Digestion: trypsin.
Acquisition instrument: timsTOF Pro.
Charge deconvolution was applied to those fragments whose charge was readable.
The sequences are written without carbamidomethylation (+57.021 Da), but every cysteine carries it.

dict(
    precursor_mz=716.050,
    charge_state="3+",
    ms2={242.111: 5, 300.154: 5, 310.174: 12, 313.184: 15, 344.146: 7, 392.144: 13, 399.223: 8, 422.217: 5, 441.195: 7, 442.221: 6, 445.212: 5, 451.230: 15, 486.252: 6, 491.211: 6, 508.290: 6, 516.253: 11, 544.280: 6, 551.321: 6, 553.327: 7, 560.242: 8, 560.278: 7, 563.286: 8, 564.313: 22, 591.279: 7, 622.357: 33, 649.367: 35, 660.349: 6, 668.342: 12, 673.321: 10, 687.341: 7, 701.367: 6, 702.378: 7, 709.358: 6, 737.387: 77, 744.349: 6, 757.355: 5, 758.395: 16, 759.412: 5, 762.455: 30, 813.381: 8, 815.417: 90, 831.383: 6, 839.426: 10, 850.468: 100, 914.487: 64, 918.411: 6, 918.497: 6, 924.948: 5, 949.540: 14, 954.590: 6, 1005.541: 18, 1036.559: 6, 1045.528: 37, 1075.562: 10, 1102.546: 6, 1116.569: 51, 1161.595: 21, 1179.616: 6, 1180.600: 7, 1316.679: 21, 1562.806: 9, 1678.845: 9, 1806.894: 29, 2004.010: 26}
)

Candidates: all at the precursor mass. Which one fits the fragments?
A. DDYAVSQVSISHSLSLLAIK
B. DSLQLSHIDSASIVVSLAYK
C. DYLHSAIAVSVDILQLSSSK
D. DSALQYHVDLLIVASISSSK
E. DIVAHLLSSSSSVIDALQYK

E
Count the b and y ions that match: 0 for A, 1 for B, 0 for C, 0 for D and 10 for E.

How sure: confident, 99%
Annotation: y7 850.468, y6 737.387, b6 649.367, y5 622.357, b7 762.455, b10-H2O 1005.541, y8 949.540, y2 310.174, b4 399.223, y4 551.321, b9-H2O 918.497, y9 1036.559, b12-H2O 1179.616, int IDA 300.154